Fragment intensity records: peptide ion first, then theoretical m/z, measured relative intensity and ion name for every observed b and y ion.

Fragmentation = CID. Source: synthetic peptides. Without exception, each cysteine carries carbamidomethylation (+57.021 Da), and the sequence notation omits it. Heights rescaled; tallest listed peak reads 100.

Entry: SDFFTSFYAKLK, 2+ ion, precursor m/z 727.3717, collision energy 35
    260.197 5 "y2"
    350.135 20 "b3"
    385.234 1 "y6^2"
    388.292 7 "y3"
    428.750 1 "y7^2"
    459.329 9 "y4"
    479.274 4 "y8^2"
    497.203 5 "b4"
    552.808 21 "y9^2"
    598.251 7 "b5"
    622.392 21 "y5"
    626.342 100 "y10^2"
    654.319 1 "b11^2"
    683.856 6 "y11^2"
    685.283 3 "b6"
    769.461 20 "y6"
    832.351 3 "b7"
    856.493 53 "y7"
    957.540 80 "y8"
    995.415 3 "b8"
    1066.452 4 "b9"
    1104.609 29 "y9"
    1194.547 3 "b10"
    1251.677 5 "y10"
    1307.631 13 "b11"
    1366.704 1 "y11"

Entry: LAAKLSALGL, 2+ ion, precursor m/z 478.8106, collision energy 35
    185.128 34 "b2"
    189.123 43 "y2"
    249.176 1 "b5^2"
    256.166 5 "b3"
    302.207 13 "y3"
    328.211 1 "b7^2"
    351.231 1 "y7^2"
    373.245 16 "y4"
    384.261 10 "b4"
    384.753 7 "b8^2"
    386.750 1 "y8^2"
    413.263 24 "b9^2"
    422.269 4 "y9^2"
    460.277 15 "y5"
    497.345 10 "b5"
    573.361 10 "y6"
    584.377 24 "b6"
    655.414 24 "b7"
    701.456 12 "y7"
    768.498 95 "b8"
    772.493 100 "y8"
    825.519 35 "b9"
    843.530 14 "y9"

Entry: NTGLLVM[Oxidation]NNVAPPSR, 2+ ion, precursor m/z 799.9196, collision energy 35
    216.098 1 "b2"
    262.151 1 "y2"
    273.119 1 "b3"
    359.204 2 "y3"
    386.203 1 "b4"
    456.257 100 "y4"
    499.287 2 "b5"
    501.245 1 "y9^2"
    527.294 21 "y5"
    550.779 1 "y10^2"
    598.356 2 "b6"
    607.322 1 "y11^2"
    626.362 2 "y6"
    663.864 1 "y12^2"
    692.374 2 "y13^2"
    740.405 2 "y7"
    742.898 1 "y14^2"
    745.391 1 "b7"
    854.448 5 "y8"
    859.434 1 "b8"
    973.477 1 "b9"
    1001.483 11 "y9"
    1072.546 11 "b10"
    1100.552 9 "y10"
    1143.583 59 "b11"
    1213.636 6 "y11"
    1240.635 1 "b12"
    1326.720 1 "y12"
    1337.688 1 "b13"
    1383.741 1 "y13"
    1424.720 2 "b14"

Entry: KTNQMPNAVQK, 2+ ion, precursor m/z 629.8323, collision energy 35
    230.150 3 "b2"
    275.171 14 "y2"
    302.150 1 "b5^2"
    344.193 6 "b3"
    374.240 12 "y3"
    394.210 2 "y7^2"
    407.697 1 "b7^2"
    443.216 10 "b8^2"
    445.277 6 "y4"
    458.239 3 "y8^2"
    472.251 4 "b4"
    515.261 2 "y9^2"
    556.779 6 "b10^2"
    559.320 5 "y5"
    565.785 7 "y10^2"
    603.292 30 "b5"
    656.373 100 "y6"
    700.345 1 "b6"
    787.413 38 "y7"
    814.388 7 "b7"
    885.425 18 "b8"
    915.472 8 "y8"
    984.493 51 "b9"
    1029.515 24 "y9"
    1112.552 26 "b10"
    1130.562 40 "y10"

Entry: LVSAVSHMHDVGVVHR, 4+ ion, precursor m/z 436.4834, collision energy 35
    156.593 1 "y2^2"
    170.776 1 "y4^3"
    175.119 1 "y1"
    206.127 1 "y3^2"
    213.160 5 "b2"
    255.661 1 "y4^2"
    261.149 1 "y7^3"
    284.172 1 "y5^2"
    300.192 1 "b3"
    306.835 1 "y8^3"
    312.178 1 "y2"
    321.501 1 "b9^3"
    333.706 1 "y6^2"
    347.698 1 "b7^2"
    350.515 1 "y9^3"
    359.843 1 "b10^3"
    371.229 1 "b4"
    392.866 1 "b11^3"
    396.201 1 "y10^3"
    411.246 1 "y3"
    411.873 1 "b12^3"
    413.218 1 "b8^2"
    425.212 2 "y11^3"
    458.235 3 "y12^3"
    459.749 1 "y8^2"
    470.297 1 "b5"
    481.747 2 "b9^2"
    481.914 2 "y13^3"
    510.925 100 "y14^3"
    525.269 1 "y9^2"
    539.261 1 "b10^2"
    543.947 7 "y15^3"
    557.329 1 "b6"
    567.336 2 "y5"
    588.795 1 "b11^2"
    593.799 1 "y10^2"
    617.306 1 "b12^2"
    637.315 1 "y11^2"
    666.405 1 "y6"
    666.840 1 "b13^2"
    686.849 2 "y12^2"
    694.388 1 "b7"
    716.374 1 "b14^2"
    722.367 1 "y13^2"
    765.883 1 "y14^2"
    781.432 1 "y7"
    815.418 1 "y15^2"
    825.429 1 "b8"
    918.490 1 "y8"
    962.488 1 "b9"
    1049.531 1 "y9"

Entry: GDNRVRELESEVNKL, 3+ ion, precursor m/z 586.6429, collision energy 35
    173.056 1 "b2"
    222.104 1 "b4^2"
    237.158 1 "y4^2"
    260.197 5 "y2"
    287.099 1 "b3"
    345.195 1 "y6^2"
    349.688 1 "b6^2"
    374.240 2 "y3"
    409.716 5 "y7^2"
    414.210 4 "b7^2"
    443.200 1 "b4"
    466.258 1 "y8^2"
    470.752 4 "b8^2"
    473.308 3 "y4"
    530.780 3 "y9^2"
    535.273 10 "b9^2"
    542.268 2 "b5"
    578.789 4 "b10^2"
    602.351 1 "y5"
    608.830 1 "y10^2"
    643.310 61 "b11^2"
    658.364 2 "y11^2"
    689.383 3 "y6"
    692.844 47 "b12^2"
    698.369 1 "b6"
    749.866 100 "b13^2"
    793.436 1 "y13^2"
    813.913 42 "b14^2"
    818.425 2 "y7"
    827.412 1 "b7"
    850.950 1 "y14^2"
    931.509 2 "y8"
    940.496 2 "b8"
    1060.552 1 "y9"
    1069.538 1 "b9"
    1285.613 1 "b11"

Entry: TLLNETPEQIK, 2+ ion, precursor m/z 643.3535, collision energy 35
    215.139 19 "b2"
    260.197 11 "y2"
    307.679 1 "y5^2"
    328.223 13 "b3"
    358.203 1 "y6^2"
    388.255 5 "y3"
    422.724 2 "y7^2"
    442.266 10 "b4"
    479.746 2 "y8^2"
    517.298 2 "y4"
    536.288 51 "y9^2"
    571.309 32 "b5"
    592.830 3 "y10^2"
    614.351 100 "y5"
    672.356 24 "b6"
    715.398 77 "y6"
    769.409 1 "b7"
    844.441 32 "y7"
    898.452 4 "b8"
    958.484 68 "y8"
    1026.510 17 "b9"
    1071.568 51 "y9"
    1139.594 21 "b10"
    1184.652 1 "y10"